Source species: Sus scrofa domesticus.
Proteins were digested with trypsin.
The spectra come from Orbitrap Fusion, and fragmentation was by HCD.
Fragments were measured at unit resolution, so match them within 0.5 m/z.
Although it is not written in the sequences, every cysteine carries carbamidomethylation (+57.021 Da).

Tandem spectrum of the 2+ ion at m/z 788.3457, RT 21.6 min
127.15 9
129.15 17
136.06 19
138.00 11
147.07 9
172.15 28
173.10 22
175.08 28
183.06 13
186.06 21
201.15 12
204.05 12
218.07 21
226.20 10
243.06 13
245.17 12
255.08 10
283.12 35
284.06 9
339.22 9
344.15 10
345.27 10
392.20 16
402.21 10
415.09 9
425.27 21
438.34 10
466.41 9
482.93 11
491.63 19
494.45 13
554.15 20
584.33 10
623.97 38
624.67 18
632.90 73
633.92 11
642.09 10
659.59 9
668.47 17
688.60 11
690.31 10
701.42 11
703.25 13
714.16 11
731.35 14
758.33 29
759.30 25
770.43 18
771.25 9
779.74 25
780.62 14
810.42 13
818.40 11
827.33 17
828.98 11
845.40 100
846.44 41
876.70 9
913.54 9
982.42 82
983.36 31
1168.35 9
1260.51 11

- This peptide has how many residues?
  It has 14 residues.

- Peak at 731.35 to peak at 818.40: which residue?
  Peak-to-peak difference 87.05; matches serine (S), residue mass 87.03.

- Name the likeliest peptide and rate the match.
  (-17.03)-QEAPGQHSGFEYSR (confidence 99%)

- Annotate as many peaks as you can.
  * 136.06 = Imm-Y
* 175.08 = y1
* 392.20 = b4-17
* 425.27 = y3
* 554.15 = y4
* 584.33 = y10(2+)
* 623.97 = y11-18(2+)
* 632.90 = y11(2+)
* 668.47 = y12(2+)
* 701.42 = y5 or b13(2+)
* 731.35 = b7
* 758.33 = y6
* 818.40 = b8
* 827.33 = y7-18
* 845.40 = y7
* 846.44 = y7 iso1
* 982.42 = y8
* 983.36 = y8 iso1

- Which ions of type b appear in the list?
  b7 and b8.